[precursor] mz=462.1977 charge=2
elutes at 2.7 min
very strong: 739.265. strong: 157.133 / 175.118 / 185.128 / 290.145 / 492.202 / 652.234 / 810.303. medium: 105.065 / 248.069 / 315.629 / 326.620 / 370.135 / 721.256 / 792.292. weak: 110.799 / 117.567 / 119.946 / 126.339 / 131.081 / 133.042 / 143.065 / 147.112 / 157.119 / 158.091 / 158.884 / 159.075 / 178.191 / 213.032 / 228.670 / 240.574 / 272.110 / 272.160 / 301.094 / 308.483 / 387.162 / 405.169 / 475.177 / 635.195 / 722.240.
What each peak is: y1 +R = 175.118, y2 +D = 290.145, y3 +D = 405.169, y4 +S = 492.202, y5 +C[Carbamidomethyl] = 652.234, y5^2 = 326.620, y6 +S = 739.265, y6^2 = 370.135, y7 +A = 810.303, b2 +LA = 185.128, b3 +S = 272.160, y1-NH3 = 158.091, y3-H2O = 387.162, y4-NH3 = 475.177, y6-H2O = 721.256, y6-NH3 = 722.240, y7-H2O = 792.292, a2 = 157.133, int AS-CO = 131.081, int AS = 159.075, int SC[Carbamidomethyl] = 248.069, immonium C(cam) = 133.042
Top hit: LASC[Carbamidomethyl]SDDR
Chance of being right: 99%
Modified residues: carbamidomethylation on C4
Precursor mass error: -0.6 ppm
Backbone bonds with an ion: 7 of 7
Precursor neutral mass: 922.381 Da
Residues whose order the peaks leave open: none

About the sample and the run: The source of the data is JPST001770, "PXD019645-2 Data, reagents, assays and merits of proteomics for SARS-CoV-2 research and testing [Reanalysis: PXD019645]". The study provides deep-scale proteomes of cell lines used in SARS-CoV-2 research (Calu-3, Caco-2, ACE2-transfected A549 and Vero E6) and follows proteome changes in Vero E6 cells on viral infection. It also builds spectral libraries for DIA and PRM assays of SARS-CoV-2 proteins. Proteins were digested with trypsin. Measured on Orbitrap Fusion Lumos.